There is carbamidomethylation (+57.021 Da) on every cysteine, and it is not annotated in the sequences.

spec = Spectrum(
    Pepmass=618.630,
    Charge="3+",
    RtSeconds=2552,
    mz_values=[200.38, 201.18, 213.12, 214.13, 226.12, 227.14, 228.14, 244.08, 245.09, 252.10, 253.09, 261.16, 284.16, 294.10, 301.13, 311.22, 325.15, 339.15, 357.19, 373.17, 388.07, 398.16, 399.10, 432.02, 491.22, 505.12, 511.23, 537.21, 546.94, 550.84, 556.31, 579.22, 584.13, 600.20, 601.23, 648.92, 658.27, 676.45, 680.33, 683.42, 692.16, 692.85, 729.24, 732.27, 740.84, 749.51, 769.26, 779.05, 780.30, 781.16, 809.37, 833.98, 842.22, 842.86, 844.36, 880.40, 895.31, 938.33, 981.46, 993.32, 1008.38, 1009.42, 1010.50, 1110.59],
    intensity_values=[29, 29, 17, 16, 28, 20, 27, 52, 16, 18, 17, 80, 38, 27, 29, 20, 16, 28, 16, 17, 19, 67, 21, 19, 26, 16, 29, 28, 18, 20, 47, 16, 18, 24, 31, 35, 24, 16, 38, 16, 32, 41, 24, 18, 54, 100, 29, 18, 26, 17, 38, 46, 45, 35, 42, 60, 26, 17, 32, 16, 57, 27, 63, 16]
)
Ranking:
- GLWNSWEHDAFIHNK (99%)
Molecular formula: C86H116N24O23; Matched intensity: 36%; Bond coverage: 11 of 14; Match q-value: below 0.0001; Protein match: N-acetyl-S-alkylcysteine sulfoxide monooxygenase (cmoJ, O34974); Location: 161-175
Annotated peaks:
y12++: 749.51
y2: 261.16
y3: 398.16
b8: 1010.50
y13++: 842.22
y7: 844.36
y10++: 648.92
y8: 981.46
y11++: 692.16
y4: 511.23
b3-H2O: 339.15
y8++: 491.22
y5: 658.27
y6 or b12++: 729.24
y3 isotope: 399.10
b3: 357.19
y11-H2O++: 683.42
y9: 1110.59

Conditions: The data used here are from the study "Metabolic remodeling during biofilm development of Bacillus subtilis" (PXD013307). The sample derives from Bacillus subtilis subsp. subtilis NCIB 3610 = ATCC 6051 = DSM 10. Peptides were produced with trypsin as the protease. Method used for fragmentation: HCD. Fragment m/z values are accurate only to about 0.5.